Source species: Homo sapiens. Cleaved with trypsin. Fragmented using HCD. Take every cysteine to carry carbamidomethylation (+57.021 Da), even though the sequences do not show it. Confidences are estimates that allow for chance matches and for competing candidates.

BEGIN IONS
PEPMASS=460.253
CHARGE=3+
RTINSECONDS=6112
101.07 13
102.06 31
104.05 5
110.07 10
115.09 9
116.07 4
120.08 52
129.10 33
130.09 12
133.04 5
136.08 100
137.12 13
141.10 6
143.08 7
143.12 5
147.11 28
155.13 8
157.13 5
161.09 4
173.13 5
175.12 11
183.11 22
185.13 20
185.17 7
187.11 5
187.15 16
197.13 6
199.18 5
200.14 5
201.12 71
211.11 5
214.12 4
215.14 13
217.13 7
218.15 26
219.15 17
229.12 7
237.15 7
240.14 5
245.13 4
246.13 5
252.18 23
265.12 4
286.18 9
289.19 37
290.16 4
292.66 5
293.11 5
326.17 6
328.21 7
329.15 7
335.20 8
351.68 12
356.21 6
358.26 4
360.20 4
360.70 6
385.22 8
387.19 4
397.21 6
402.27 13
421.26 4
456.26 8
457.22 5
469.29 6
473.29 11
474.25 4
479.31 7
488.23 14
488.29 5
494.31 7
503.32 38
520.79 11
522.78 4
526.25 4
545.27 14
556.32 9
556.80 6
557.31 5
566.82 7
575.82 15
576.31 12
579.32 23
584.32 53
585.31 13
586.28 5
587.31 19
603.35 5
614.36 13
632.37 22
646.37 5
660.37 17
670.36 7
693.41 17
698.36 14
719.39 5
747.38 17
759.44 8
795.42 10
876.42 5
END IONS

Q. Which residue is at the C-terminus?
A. Lysine, i.e. K.

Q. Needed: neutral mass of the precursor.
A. 1377.737 Da, found by subtracting 1.00728 from the m/z and multiplying the difference by 3.

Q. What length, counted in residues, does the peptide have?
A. Its length is 12 residues.

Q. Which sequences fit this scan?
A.
* DIRAQYETIAAK - 99%

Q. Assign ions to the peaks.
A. 147.11 (y1 +K), 218.15 (y2 +A), 289.19 (y3 +A), 402.27 (y4 +I), 503.32 (y5 +T), 632.37 (y6 +E), 795.42 (y7 +Y), 575.82 (y10++ +RAQ), 229.12 (b2 +DI), 385.22 (b3 +R), 456.26 (b4 +A), 584.32 (b5 +Q), 292.66 (b5++), 747.38 (b6 +Y), 876.42 (b7 +E), 129.10 (y1-H2O), 130.09 (y1-NH3), 200.14 (y2-H2O), 614.36 (y6-H2O), 566.82 (y10-H2O++), 211.11 (b2-H2O), 201.12 (a2), 556.32 (a5), 719.39 (a6), 286.18 (TIA internal), 356.21 (RAQ internal), 469.29 (IRAQ internal), 101.07 (Imm-Q), 102.06 (Imm-E), 136.08 (Imm-Y)

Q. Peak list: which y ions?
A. y1, y2, y3, y4, y5, y6, y7 and y10.